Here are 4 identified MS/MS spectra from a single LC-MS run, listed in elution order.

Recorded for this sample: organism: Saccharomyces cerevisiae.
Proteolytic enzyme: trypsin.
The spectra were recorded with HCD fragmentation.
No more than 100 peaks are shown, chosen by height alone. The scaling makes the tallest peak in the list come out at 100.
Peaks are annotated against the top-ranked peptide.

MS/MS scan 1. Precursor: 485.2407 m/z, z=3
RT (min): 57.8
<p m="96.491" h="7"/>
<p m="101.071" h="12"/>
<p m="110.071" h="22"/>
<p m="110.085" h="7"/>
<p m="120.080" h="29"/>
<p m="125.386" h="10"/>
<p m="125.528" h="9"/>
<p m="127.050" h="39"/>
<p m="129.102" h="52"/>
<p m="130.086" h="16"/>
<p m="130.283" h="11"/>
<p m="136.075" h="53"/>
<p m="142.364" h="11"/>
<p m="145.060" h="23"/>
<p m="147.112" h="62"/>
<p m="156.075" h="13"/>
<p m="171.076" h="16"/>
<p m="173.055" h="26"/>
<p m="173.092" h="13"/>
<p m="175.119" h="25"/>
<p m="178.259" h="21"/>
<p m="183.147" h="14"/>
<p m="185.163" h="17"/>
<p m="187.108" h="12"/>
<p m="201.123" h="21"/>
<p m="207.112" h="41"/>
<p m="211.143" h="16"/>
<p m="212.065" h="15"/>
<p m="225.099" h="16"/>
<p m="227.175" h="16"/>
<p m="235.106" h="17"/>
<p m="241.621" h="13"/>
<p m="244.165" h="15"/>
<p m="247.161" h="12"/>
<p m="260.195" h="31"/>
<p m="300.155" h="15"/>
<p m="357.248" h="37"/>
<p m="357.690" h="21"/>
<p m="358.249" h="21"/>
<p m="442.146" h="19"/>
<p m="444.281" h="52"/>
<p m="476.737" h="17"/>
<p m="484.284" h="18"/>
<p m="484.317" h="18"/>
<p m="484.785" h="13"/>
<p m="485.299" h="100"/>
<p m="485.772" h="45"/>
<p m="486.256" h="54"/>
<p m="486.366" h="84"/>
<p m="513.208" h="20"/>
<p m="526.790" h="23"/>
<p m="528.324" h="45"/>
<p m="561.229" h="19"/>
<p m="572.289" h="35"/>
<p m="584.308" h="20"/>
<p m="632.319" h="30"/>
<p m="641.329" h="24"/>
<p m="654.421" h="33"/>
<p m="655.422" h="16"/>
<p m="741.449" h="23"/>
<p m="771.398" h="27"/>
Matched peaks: 147.112 -> y1 | 260.195 -> y2 | 357.248 -> y3 | 444.281 -> y4 | 654.421 -> y6 | 741.449 -> y7 | 526.790 -> y10(2+) | 173.055 -> b2 | 129.102 -> y1-H2O | 130.086 -> y1-NH3 | 632.319 -> y12-NH3(2+) | 145.060 -> a2 | 110.071 -> immonium H | 655.422 -> y6+i
Possible sequences:
  GDNNSSHSPISPLK at M+1 (high)
Modifications: none; Order not fixed by the main ion series: G1-D2, S5-H7, P9-I10

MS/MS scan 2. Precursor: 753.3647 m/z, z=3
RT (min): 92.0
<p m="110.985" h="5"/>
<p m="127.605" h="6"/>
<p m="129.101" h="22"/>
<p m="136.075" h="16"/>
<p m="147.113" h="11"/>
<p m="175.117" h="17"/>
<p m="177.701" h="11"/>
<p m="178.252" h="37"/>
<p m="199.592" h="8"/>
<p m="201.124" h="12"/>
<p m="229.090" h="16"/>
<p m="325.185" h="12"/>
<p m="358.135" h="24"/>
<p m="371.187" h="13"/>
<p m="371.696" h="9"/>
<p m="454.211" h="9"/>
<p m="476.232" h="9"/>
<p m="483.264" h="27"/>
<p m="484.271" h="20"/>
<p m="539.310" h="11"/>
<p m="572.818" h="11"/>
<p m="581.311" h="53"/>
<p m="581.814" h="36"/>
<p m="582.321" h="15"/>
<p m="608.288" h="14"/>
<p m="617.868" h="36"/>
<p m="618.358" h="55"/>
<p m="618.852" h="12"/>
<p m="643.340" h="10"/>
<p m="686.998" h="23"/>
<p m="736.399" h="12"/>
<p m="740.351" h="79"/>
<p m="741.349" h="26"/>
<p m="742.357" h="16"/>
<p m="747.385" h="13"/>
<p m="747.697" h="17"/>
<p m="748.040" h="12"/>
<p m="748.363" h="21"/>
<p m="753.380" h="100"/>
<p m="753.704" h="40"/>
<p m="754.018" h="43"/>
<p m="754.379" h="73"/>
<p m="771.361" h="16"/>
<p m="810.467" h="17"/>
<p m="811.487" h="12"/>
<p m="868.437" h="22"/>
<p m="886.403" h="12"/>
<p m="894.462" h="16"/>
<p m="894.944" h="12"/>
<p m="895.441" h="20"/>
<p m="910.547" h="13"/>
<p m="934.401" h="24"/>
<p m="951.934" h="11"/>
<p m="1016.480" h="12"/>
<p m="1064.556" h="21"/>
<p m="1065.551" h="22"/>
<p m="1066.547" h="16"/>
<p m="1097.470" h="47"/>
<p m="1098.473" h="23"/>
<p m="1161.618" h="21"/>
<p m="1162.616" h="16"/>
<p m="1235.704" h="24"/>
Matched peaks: 147.113 -> y1 | 740.351 -> y6 | 868.437 -> y7 | 1064.556 -> y9 | 1161.618 -> y10 | 581.311 -> y10(2+) | 229.090 -> b2 | 358.135 -> b3 | 608.288 -> b5 | 934.401 -> b7 | 1097.470 -> b8 | 129.101 -> y1-H2O | 747.697 -> parent-NH3(3+) | 136.075 -> immonium Y | 581.814 -> y10(2+)+i | 582.321 -> y10(2+)+2i | 741.349 -> y6+i | 742.357 -> y6+2i | 1065.551 -> y9+i | 1066.547 -> y9+2i | 1098.473 -> b8+i | 1162.616 -> y10+i
Possible sequences:
  NNEIHYYYPPVKPQGC[+71.0371]HK (high)

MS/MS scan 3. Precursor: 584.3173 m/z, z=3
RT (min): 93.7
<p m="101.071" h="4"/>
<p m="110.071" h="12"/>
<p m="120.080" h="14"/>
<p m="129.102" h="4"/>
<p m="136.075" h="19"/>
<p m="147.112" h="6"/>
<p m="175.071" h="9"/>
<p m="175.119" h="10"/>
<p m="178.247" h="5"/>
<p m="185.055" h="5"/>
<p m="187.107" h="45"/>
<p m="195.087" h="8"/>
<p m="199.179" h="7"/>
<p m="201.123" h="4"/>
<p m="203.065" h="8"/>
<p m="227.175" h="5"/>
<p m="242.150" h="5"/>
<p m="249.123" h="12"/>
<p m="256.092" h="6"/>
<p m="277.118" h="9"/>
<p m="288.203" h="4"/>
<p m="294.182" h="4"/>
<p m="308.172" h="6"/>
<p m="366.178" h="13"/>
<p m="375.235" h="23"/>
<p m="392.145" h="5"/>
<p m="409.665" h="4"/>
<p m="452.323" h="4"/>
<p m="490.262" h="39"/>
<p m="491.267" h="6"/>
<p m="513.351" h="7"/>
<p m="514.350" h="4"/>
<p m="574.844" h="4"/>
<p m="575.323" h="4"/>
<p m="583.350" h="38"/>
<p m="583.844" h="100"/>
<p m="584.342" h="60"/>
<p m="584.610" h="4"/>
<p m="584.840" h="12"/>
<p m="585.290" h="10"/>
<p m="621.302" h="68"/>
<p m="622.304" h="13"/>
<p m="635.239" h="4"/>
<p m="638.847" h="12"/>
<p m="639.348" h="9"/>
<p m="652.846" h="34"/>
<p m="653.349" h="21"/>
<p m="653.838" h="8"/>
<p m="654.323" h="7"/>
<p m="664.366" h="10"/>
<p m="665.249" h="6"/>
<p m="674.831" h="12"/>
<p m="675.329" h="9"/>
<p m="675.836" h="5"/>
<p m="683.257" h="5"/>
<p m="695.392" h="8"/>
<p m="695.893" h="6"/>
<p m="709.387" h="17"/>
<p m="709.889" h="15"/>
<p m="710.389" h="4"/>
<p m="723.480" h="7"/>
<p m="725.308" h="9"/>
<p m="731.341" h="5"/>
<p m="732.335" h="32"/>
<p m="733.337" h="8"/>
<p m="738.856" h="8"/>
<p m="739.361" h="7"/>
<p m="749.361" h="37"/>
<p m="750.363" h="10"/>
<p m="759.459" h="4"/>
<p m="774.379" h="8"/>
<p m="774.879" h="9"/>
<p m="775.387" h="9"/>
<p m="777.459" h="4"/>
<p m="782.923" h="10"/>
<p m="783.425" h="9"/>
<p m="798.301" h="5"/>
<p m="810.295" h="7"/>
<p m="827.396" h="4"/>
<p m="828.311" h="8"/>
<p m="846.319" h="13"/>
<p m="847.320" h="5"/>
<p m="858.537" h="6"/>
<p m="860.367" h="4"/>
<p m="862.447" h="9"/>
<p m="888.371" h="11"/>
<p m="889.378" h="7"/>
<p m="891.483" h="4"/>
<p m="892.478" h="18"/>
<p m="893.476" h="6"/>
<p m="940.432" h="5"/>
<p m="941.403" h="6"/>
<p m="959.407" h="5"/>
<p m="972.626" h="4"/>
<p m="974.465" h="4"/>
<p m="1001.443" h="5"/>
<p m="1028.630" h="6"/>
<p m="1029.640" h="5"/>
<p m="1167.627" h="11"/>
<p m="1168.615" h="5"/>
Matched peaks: 187.107 -> y2 | 452.323 -> b4 | 723.480 -> b7 | 1167.627 -> b11 | 652.846 -> b12(2+) | 709.387 -> b13(2+) | 782.923 -> b14(2+) | 110.071 -> immonium H | 120.080 -> immonium F | 653.349 -> b12(2+)+i | 709.889 -> b13(2+)+i | 710.389 -> b13(2+)+2i | 783.425 -> b14(2+)+i
Possible sequences:
  KPILISAAEEDHIFPA (high)
Modifications: none; Order not fixed by the main ion series: K1-L4, I5-A7, A8-D11, P15-A16

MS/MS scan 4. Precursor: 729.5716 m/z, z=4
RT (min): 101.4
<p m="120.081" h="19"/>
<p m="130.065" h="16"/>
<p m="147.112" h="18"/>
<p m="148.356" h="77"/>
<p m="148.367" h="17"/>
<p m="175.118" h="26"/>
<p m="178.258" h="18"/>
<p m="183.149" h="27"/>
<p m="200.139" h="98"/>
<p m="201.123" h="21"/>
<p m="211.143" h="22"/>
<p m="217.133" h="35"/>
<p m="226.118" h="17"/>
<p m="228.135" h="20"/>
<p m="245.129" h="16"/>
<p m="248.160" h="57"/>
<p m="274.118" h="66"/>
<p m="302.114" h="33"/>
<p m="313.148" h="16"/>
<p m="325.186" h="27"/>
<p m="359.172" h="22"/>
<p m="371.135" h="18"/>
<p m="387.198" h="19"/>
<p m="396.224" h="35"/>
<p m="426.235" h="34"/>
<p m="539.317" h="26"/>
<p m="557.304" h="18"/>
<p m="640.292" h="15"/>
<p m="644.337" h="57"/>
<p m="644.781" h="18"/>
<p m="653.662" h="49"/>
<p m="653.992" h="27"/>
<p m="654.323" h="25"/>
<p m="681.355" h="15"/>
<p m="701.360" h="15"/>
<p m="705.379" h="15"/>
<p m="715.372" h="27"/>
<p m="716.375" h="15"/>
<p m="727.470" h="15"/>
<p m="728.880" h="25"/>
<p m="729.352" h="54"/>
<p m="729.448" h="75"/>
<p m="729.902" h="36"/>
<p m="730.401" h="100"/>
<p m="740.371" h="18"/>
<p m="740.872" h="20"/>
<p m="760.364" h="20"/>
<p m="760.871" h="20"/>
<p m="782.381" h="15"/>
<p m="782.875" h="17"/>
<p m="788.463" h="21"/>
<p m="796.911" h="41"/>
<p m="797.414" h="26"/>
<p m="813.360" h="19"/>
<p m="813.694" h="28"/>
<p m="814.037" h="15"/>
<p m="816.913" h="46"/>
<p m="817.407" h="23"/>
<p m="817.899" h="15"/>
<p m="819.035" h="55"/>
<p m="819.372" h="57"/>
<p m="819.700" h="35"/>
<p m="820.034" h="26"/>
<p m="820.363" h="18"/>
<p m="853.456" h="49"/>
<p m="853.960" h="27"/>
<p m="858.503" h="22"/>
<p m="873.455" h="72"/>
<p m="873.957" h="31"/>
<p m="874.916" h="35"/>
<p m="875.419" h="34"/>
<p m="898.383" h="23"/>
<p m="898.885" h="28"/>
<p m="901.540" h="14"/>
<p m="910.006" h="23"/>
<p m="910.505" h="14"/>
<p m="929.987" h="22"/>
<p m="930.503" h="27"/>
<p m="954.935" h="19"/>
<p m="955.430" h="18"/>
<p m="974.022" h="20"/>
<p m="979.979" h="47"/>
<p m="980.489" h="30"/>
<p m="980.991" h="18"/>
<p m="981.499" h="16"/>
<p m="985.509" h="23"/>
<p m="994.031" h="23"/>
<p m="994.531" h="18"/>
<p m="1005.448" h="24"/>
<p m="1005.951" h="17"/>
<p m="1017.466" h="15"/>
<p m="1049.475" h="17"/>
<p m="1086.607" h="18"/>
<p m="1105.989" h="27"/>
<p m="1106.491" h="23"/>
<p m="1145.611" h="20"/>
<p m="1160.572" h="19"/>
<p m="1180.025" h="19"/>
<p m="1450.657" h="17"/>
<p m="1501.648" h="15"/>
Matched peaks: 147.112 -> y1 | 248.160 -> y2 | 1005.448 -> y8 | 898.383 -> y14(2+) | 954.935 -> y15(2+) | 1105.989 -> y18(2+) | 819.035 -> y20(3+) | 302.114 -> b2 | 1501.648 -> y12-H2O | 371.135 -> b3-H2O | 274.118 -> a2 | 120.081 -> immonium F | 819.372 -> y20(3+)+i | 819.700 -> y20(3+)+2i | 820.034 -> y20(3+)+3i | 898.885 -> y14(2+)+i | 955.430 -> y15(2+)+i | 1106.491 -> y18(2+)+i
Possible sequences:
  DWSAPFNSTIEM[Oxidation]TFHESQEFHETK at M+1 (high)
Modifications: oxidation on M12; Order not fixed by the main ion series: D1-W2, S3-A4, P5-F6, N7-T9, E11-E16, S17-E22